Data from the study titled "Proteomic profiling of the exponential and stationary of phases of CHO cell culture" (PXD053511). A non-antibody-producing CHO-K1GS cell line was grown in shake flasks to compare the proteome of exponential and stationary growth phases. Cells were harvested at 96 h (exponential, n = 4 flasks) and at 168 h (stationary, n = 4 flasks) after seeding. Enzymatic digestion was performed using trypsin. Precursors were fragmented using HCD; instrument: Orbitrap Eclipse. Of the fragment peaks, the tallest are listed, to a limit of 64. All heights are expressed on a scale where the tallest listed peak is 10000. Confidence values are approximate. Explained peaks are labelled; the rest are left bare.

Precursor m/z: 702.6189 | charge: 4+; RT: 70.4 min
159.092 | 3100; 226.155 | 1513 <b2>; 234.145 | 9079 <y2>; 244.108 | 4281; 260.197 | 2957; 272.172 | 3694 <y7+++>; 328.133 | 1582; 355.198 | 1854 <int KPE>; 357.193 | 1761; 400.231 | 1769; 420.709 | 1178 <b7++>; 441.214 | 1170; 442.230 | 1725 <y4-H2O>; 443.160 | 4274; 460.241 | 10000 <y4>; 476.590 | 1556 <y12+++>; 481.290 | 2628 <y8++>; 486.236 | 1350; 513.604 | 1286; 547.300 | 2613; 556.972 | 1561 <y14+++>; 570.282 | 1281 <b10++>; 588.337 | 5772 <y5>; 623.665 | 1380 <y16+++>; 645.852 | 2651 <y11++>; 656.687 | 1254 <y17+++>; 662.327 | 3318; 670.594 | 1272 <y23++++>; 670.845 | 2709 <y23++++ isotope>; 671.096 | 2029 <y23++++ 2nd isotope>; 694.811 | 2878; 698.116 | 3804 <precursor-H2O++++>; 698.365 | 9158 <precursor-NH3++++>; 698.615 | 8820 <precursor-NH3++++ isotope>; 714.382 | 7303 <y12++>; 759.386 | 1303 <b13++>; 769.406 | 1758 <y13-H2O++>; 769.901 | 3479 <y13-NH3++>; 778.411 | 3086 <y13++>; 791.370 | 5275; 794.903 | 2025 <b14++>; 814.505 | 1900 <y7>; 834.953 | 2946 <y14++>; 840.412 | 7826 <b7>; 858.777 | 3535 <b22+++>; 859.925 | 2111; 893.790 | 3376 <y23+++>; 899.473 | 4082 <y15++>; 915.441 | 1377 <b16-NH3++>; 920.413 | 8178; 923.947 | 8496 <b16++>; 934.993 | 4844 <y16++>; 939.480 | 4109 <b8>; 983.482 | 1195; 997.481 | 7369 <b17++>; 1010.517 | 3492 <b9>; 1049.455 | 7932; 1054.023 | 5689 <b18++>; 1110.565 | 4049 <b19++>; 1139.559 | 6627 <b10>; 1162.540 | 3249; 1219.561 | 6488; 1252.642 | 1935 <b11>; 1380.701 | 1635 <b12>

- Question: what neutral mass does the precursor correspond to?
  Evaluating 4 × (m/z − 1.00728) gives 2806.446 Da.

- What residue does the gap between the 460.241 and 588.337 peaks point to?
  The gap amounts to 128.096; the matching residue is lysine (K) at residue mass 128.095.

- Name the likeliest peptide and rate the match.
  KPLQEEDVAEIQHAEEFLIKPESK [99%]
Looks chimeric with: WGLEEEDFQPR, charge 2, m/z 703.33; its peaks: b2 244.108, b3 357.193, y3 400.231, b4 486.236, y4 547.300, y5 662.327, y6 791.370, y7 920.413, y8 1049.455, y9 1162.540, y10 1219.561